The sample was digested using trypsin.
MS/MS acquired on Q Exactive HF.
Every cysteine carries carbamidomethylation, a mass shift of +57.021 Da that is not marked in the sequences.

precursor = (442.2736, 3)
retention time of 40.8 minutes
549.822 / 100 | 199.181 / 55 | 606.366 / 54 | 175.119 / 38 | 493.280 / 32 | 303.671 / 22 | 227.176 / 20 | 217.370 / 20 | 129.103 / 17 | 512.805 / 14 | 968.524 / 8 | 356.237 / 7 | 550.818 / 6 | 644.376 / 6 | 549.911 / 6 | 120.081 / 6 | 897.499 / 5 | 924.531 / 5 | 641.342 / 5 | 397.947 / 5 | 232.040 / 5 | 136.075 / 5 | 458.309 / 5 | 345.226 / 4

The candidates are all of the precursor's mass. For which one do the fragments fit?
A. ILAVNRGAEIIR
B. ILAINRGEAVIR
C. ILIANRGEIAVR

Answer C: ILIANRGEIAVR.

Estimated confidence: near certain, 99%
What each peak is:
175.12  y1
199.18  a2
227.18  b2
345.23  y3
458.31  y4
493.28  y9^2
549.82  y10^2
606.37  y11^2
644.38  y6
897.50  y8-17
968.52  y9-17